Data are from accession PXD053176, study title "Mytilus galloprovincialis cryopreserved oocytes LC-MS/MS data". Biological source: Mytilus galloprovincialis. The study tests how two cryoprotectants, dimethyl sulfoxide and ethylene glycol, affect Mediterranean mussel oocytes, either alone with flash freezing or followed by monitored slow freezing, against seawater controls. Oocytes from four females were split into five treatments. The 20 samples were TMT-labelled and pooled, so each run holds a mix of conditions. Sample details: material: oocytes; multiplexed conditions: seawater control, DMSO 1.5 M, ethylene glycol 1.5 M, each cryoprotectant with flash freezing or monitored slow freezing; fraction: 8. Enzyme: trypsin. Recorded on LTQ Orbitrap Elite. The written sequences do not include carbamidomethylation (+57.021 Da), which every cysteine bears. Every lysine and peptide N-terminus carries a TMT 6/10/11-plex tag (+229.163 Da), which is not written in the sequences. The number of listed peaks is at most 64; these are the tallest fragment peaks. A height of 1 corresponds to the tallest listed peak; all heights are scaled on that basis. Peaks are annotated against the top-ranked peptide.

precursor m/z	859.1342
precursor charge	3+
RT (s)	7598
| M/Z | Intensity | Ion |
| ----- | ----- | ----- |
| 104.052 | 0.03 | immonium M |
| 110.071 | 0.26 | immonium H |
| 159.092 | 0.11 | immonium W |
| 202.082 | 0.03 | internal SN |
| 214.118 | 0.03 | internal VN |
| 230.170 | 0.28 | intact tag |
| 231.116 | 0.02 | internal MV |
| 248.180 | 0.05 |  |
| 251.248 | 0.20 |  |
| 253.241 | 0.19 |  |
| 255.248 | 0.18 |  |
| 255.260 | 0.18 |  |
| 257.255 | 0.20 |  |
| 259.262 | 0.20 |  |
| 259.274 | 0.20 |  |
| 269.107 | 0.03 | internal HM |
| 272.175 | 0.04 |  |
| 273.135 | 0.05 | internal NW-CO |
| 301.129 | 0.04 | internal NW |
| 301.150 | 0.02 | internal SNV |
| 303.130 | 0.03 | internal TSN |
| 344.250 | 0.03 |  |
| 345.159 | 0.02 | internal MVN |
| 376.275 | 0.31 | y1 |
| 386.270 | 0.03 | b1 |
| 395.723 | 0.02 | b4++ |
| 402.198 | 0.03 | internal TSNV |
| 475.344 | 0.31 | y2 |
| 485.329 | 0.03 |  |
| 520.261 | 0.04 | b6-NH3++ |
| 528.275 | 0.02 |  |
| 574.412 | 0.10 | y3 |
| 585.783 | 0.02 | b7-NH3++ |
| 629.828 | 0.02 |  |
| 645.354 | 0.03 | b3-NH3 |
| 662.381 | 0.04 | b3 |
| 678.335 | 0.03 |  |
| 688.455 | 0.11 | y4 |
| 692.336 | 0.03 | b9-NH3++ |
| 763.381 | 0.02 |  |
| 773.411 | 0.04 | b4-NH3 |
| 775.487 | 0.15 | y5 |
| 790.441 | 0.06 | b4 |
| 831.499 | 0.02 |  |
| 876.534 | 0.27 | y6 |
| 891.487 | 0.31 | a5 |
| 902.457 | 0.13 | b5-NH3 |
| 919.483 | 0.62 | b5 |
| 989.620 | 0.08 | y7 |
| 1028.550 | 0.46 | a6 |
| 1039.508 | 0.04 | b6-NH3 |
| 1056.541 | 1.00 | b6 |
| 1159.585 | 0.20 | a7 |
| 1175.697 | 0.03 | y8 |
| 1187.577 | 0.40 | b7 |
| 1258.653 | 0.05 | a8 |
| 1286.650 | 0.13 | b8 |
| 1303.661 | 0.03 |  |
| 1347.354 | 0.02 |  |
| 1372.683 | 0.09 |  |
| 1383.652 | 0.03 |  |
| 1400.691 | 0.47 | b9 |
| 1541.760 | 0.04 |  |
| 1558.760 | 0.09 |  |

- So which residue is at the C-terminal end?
  K, that is, lysine.

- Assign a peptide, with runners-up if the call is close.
  RFEQEHMVNWITSNVVK
Confidence: very strong
Alternatives: nothing close

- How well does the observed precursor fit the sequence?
  Calculated m/z 859.1334 implies an error of +1.0 ppm.

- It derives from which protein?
  ATP synthase subunit b (MGAL_10B057900, A0A8B6F178), residues 243 to 259; the same sequence is also encoded elsewhere (other genes: 1).

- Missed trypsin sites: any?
  Count: 1. Location: after R1.